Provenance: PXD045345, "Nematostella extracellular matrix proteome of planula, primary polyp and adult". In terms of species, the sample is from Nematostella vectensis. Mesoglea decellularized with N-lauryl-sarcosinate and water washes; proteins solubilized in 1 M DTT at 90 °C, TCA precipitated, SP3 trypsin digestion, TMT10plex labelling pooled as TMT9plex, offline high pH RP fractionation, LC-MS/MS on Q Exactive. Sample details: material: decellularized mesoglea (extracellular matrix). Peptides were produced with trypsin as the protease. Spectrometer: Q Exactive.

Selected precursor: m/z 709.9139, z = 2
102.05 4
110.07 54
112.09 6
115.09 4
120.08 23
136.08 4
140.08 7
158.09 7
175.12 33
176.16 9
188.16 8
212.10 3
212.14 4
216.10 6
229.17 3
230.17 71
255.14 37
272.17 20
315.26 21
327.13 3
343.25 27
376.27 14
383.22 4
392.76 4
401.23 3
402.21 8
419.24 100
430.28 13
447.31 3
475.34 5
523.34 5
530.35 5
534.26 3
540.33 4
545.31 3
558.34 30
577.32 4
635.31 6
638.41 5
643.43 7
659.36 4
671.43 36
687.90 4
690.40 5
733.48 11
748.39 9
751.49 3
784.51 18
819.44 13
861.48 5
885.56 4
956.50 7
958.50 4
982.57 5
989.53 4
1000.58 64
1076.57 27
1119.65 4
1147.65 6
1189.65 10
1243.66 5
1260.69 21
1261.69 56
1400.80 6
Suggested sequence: [TMT6plex]-LSQIITDFPR
Confidence: very strong
Modified residues: a TMT 6/10/11-plex tag on the N-terminus
Molecular formula: C62[13C]4H108N15[15N]O18
Precursor mass error: +0.0 ppm
Backbone bonds with an ion: 9 of 9
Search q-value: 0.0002
Neutral mass: 1417.813 Da
Residues the ladder does not order: none
Identified fragments:
  112.09 imm. R-NH3
  120.08 imm. F
  158.09 y1-NH3
  175.12 y1
  216.10 internal-SQ
  230.17 whole tag
  255.14 y2-NH3
  272.17 y2
  315.26 a1
  343.25 b1
  401.23 y3-H2O
  402.21 y3-NH3
  419.24 y3
  430.28 b2
  530.35 a3
  534.26 y4
  540.33 b3-H2O
  558.34 b3
  635.31 y5
  643.43 a4
  671.43 b4
  748.39 y6
  784.51 b5
  861.48 y7
  885.56 b6
  982.57 b7-H2O
  989.53 y8
  1000.58 b7
  1076.57 y9
  1119.65 a8
  1147.65 b8